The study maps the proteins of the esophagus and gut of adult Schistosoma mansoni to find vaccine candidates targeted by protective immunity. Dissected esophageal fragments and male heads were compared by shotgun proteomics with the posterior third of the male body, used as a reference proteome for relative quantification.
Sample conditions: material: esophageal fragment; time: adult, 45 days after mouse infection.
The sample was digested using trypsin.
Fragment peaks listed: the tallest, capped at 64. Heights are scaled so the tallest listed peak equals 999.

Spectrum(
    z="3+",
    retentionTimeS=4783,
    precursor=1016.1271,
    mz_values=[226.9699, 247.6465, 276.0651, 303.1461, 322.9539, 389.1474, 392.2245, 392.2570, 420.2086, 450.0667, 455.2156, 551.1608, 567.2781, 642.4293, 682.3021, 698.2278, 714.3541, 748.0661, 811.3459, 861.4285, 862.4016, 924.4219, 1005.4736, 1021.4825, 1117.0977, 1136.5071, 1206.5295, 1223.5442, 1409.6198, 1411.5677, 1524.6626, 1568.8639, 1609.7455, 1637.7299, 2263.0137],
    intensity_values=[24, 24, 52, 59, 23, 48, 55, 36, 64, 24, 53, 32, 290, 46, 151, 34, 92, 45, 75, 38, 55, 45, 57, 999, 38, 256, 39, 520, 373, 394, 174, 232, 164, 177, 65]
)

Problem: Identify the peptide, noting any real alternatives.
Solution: YREPPAFGSMC(+57.02)DLLWSDPLEDFGSEK
Confidence: very strong

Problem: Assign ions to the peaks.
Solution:
420.21: y4+
567.28: y5+ +F
682.30: y6+ +D
811.35: y7+ +E
924.42: y8+ +L
1021.48: y9+ +P
1223.54: y11+ +SD
1409.62: y12+ +W
714.35: b6+
861.43: b7+ +F
1005.47: b9+ +GS
1136.51: b10+ +M
1411.57: b12+ +C(+57.02)D
1524.66: b13+ +L
1637.73: b14+ +L
1206.53: y11-NH3+
303.15: b2-NH3+
1609.75: a14+
276.07: int(C(+57.02)D)
389.15: int(C(+57.02)DL)
455.22: int(DPLE)

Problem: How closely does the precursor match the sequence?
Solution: Compared with the calculated m/z (1016.1248), the error amounts to +2.3 ppm.

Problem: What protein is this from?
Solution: Serine/threonine-protein phosphatase (A0A3Q0KL25), residues 217 to 242.

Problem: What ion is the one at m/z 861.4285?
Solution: m/z 861.4285 is assigned as b7+, that is, the first 7 residues (YREPPAF), charge 1+.

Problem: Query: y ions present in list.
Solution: y4, y5, y6, y7, y8, y9, y11 and y12.